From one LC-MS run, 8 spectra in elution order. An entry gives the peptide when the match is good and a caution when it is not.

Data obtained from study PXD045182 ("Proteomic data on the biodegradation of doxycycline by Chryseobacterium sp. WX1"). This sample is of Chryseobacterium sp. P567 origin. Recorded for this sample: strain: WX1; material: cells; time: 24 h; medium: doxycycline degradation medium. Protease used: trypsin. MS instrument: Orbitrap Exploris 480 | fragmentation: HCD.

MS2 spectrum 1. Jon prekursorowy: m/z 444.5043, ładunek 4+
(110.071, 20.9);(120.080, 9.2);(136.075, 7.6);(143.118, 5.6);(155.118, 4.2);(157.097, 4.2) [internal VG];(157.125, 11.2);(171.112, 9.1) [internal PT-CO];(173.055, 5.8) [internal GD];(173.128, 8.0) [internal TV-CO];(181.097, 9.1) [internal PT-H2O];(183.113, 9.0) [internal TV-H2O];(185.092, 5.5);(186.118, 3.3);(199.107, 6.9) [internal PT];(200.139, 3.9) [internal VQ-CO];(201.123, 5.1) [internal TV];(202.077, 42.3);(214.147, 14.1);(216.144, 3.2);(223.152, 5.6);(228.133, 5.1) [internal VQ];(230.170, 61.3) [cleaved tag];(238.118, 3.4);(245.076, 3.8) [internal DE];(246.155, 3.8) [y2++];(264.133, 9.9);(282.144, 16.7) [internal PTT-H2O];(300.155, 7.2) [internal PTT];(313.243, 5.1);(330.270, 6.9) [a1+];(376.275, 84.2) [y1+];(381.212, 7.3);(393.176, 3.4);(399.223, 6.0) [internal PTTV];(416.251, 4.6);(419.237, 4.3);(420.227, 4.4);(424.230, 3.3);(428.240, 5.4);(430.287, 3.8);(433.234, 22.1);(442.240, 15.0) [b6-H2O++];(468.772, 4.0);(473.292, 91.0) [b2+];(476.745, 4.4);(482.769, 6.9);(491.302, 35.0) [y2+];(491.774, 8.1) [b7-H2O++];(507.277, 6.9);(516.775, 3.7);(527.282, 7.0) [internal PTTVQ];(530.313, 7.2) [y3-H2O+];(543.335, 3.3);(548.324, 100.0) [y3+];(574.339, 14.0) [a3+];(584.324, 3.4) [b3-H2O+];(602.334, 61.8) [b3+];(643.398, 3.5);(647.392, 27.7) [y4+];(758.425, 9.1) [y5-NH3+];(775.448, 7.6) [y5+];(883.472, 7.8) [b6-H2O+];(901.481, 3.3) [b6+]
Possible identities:
* K[+229.1629]DEPTTVQVGDK[+229.1629] (95%)
Molecular formula: C71[13C]8H133N17[15N]2O26; Calculated mass: 1773.9878 Da; Residues whose order the peaks leave open: K1-D2, P4-T6

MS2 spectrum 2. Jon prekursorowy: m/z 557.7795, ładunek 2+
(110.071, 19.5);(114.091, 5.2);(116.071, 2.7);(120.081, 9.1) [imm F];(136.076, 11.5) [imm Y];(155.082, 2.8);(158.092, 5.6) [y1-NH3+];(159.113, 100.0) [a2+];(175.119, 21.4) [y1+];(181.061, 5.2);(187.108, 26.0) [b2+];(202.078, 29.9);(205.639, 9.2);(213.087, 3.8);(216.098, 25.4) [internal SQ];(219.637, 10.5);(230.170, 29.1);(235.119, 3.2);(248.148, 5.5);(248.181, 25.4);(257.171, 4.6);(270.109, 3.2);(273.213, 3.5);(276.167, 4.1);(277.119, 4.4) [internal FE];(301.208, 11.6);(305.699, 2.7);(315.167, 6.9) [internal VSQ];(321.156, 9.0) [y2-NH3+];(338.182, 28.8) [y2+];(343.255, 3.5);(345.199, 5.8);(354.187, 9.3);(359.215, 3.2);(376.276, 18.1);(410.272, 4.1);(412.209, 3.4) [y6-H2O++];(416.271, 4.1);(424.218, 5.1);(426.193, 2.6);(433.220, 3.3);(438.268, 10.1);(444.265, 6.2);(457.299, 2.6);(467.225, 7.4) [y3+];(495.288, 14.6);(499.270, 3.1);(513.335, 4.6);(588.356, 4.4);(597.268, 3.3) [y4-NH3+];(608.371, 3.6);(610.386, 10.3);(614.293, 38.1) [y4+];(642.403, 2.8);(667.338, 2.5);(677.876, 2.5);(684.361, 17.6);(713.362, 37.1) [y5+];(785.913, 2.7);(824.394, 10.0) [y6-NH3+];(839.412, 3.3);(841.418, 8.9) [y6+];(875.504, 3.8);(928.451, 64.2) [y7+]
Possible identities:
* SVSQVFEYR (99%)
Molecular formula: C50H75N13O16; Calculated mass: 1113.5455 Da; Residues whose order the peaks leave open: S1-V2

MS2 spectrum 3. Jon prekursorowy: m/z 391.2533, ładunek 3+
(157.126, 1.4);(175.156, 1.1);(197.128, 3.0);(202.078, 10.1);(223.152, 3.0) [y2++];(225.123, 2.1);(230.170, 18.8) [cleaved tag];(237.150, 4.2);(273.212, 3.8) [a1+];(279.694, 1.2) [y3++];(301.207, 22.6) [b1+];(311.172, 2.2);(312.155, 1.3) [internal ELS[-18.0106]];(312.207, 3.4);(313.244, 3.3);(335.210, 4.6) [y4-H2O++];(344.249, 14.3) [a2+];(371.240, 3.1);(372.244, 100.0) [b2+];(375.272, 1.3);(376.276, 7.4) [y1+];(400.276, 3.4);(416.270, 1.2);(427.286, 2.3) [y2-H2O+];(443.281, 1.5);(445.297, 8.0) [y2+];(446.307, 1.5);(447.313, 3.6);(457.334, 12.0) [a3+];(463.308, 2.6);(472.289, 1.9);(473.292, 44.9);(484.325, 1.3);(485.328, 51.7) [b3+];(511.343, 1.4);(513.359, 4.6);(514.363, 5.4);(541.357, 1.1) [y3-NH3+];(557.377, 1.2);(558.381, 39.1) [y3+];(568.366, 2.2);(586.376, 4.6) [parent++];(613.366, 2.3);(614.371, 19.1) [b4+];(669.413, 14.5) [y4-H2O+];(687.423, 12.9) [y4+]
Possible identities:
* [+229.1629]-AALELS[-18.0106]K[+229.1629] (90%)
Molecular formula: C48[13C]8H96N10[15N]2O14; Calculated mass: 1170.7378 Da; Residues whose order the peaks leave open: none

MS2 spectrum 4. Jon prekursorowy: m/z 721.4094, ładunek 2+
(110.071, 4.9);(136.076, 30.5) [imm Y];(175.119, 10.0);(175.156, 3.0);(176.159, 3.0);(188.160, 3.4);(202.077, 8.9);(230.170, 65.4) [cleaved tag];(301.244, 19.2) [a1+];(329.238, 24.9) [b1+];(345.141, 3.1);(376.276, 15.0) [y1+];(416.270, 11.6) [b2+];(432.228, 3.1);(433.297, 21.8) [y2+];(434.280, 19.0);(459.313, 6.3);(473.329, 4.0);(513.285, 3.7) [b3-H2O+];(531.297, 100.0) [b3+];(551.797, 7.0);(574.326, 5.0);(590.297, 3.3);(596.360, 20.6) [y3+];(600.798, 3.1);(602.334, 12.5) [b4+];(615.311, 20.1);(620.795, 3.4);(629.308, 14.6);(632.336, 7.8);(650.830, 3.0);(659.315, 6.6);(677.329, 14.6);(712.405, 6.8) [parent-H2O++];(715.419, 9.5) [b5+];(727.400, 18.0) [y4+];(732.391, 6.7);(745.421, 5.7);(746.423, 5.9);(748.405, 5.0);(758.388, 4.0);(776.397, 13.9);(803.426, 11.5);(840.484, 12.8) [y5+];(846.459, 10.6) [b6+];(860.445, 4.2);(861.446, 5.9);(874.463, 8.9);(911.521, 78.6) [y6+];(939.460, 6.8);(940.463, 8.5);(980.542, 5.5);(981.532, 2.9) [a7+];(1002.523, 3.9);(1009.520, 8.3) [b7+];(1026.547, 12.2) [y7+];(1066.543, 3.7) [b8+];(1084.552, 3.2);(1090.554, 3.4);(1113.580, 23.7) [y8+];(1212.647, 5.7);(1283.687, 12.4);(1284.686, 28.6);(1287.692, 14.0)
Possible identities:
* [+229.1629]-VSN[+0.9840]ALMYGK[+229.1629] (99%)
Molecular formula: C59[13C]8H110N12[15N]2O18S; Calculated mass: 1440.8052 Da; Residues whose order the peaks leave open: none

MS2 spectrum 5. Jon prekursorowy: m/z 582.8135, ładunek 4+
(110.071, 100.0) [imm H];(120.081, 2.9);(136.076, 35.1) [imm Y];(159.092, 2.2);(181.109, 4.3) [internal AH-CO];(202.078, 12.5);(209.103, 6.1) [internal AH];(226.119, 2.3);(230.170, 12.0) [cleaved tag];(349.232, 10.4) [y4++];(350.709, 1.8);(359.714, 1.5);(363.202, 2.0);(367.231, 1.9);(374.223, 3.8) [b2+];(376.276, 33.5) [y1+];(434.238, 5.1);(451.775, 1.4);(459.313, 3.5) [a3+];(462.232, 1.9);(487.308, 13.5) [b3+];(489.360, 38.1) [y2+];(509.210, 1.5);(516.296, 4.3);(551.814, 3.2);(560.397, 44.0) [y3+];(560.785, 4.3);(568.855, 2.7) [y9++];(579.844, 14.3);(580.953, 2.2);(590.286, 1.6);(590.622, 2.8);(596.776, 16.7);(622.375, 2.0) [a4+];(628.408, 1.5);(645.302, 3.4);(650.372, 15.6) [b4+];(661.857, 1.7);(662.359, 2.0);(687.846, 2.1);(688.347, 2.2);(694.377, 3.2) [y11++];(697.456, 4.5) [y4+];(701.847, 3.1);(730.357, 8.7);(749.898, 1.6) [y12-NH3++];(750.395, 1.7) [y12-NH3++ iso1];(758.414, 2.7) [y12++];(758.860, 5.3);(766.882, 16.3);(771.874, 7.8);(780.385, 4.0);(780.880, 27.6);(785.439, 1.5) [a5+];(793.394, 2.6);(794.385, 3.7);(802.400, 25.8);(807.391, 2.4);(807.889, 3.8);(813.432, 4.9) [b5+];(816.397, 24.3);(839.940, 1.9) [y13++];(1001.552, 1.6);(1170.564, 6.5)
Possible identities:
* [+229.1629]-GSIYYQNDPLGTAHAIK[+229.1629] plus a sodium ion in place of a proton (+21.982 Da), site not determined (45%)
* [+229.1629]-GSLYYQNDPLGTAHAIK[+229.1629], carrying a sodium ion in place of a proton (+21.982 Da) at an undetermined site (45%)
I/L variants: identical fragment masses.

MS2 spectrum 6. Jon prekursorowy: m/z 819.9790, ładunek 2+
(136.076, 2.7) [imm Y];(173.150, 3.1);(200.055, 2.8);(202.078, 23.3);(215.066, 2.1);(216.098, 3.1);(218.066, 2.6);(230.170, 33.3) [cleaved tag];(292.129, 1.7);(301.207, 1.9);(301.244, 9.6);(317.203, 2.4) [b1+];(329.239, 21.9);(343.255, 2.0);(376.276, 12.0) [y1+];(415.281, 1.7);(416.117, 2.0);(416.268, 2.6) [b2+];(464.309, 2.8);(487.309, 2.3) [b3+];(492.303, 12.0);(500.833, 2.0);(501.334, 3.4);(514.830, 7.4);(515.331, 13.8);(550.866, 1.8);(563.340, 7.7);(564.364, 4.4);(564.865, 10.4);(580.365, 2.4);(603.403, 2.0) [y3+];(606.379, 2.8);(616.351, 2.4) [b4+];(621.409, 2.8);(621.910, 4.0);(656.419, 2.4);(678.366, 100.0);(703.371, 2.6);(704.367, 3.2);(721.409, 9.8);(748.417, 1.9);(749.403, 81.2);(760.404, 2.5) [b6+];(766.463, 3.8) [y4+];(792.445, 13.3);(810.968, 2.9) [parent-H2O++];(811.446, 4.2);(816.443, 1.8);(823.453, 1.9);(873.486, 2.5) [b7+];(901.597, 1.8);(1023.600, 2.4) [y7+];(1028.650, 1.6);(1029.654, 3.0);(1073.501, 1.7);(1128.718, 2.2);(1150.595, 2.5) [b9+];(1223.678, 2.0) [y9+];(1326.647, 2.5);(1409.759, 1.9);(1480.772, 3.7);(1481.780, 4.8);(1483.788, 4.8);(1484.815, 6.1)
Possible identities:
* [+229.1629]-SVAESGIYNLK[+229.1629] (90%)
Molecular formula: C68[13C]8H125N15[15N]2O22; Calculated mass: 1637.9394 Da; Termini: one end was not made by the enzyme; Residues whose order the peaks leave open: S5-G6

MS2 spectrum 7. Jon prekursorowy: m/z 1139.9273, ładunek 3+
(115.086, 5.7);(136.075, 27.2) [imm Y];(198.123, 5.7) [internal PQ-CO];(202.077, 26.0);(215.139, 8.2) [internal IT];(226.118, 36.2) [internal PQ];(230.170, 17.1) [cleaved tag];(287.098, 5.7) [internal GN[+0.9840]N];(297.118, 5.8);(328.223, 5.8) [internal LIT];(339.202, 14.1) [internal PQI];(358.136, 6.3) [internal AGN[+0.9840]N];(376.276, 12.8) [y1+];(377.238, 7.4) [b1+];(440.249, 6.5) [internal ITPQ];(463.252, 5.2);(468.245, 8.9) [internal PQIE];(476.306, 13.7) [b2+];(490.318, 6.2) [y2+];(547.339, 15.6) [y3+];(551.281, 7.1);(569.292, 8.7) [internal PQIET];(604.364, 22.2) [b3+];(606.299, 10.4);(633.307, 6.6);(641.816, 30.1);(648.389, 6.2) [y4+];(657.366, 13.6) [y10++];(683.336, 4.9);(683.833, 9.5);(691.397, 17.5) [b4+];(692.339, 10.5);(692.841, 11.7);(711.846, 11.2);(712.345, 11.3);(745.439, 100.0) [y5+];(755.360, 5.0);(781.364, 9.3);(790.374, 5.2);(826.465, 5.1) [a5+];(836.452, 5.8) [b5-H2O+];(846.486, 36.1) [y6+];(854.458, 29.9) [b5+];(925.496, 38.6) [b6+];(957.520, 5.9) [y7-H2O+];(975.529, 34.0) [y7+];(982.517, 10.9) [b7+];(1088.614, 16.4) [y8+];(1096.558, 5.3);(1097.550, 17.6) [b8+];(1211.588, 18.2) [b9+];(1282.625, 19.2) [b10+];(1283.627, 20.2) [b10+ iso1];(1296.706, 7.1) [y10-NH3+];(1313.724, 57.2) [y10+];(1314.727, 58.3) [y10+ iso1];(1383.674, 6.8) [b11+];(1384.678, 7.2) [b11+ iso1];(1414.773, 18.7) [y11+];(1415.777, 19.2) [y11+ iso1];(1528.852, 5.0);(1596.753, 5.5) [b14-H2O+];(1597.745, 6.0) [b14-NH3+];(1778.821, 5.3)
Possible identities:
* [+229.1629]-FVQSYAGN[+0.9840]NATGSSYLITPQIETPTGNK[+229.1629] (65%)
* [+229.1629]-FVQSYAGNN[+0.9840]ATGSSYLITPQIETPTGNK[+229.1629] (30%)
These differ only in where the modification sits.

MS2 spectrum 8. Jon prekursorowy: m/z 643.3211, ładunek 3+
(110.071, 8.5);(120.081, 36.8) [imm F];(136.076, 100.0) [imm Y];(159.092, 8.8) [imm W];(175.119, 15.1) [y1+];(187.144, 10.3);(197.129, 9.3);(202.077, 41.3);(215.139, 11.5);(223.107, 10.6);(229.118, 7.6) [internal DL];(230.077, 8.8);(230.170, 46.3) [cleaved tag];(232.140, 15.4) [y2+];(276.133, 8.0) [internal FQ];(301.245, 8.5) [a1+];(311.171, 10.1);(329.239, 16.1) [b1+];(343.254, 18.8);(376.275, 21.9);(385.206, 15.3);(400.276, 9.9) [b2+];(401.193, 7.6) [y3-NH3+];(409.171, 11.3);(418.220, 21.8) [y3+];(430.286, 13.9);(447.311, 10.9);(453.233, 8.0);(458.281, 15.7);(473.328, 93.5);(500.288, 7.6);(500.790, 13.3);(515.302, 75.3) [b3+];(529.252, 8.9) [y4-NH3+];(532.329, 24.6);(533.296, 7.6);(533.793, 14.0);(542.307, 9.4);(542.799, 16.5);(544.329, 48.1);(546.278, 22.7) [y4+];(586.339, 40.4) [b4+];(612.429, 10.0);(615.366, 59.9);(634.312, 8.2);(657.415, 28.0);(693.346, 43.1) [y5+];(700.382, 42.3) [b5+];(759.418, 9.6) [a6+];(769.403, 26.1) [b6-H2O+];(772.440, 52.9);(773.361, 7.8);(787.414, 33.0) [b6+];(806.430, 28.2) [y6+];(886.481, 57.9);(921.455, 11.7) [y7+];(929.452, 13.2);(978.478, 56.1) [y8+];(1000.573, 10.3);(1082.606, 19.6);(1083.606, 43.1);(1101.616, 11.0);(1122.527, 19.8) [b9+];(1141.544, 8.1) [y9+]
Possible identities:
* [+229.1629]-VADANSYGDLFQWGR (99%)
Molecular formula: C84[13C]4H127N22[15N]O26; Calculated mass: 1926.9427 Da; Termini: one end was not made by the enzyme; Residues whose order the peaks leave open: none